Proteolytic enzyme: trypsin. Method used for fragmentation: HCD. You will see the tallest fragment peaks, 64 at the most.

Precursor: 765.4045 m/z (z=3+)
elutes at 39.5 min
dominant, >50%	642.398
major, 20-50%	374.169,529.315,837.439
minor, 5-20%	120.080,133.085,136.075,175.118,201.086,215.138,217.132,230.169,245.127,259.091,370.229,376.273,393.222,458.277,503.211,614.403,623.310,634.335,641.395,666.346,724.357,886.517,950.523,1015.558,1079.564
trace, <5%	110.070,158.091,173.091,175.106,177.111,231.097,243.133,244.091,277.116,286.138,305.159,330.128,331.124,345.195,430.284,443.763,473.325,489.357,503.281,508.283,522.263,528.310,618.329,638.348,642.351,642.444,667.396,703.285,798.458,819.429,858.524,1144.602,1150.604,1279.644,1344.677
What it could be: {"(tmt)-DLALPFEEAEILTTEAFR": 0.99}
Modifications: a TMT 6/10/11-plex tag on the N-terminus; Calculated monoisotopic mass: 2293.2045 Da; Precursor mass error: -5.6 ppm; Backbone bonds with an ion: 15 of 17; Order taken from the database: P5-F6, A16-F17
Peaks accounted for: [(175.118, "y1+"), (393.222, "y3+"), (522.263, "y4+"), (623.310, "y5+"), (724.357, "y6+"), (837.439, "y7+"), (950.523, "y8+"), (1079.564, "y9+"), (1150.604, "y10+"), (1279.644, "y11+"), (345.195, "b1+"), (458.277, "b2+"), (529.315, "b3+"), (642.398, "b4+"), (886.517, "b6+"), (1015.558, "b7+"), (1144.602, "b8+"), (1344.677, "b10+"), (158.091, "y1-NH3+"), (305.159, "y2-NH3+"), (819.429, "y7-H2O+"), (430.284, "a2+"), (614.403, "a4+"), (858.524, "a6+"), (173.091, "int EA-CO"), (201.086, "int EA"), (215.138, "int LT"), (217.132, "int PF-CO"), (231.097, "int TE"), (243.133, "int EI"), (245.127, "int PF"), (259.091, "int EE"), (277.116, "int FE"), (330.128, "int EEA"), (374.169, "int PFE"), (503.211, "int PFEE"), (703.285, "int PFEEAE"), (120.080, "imm(F)"), (230.169, "tag ion")]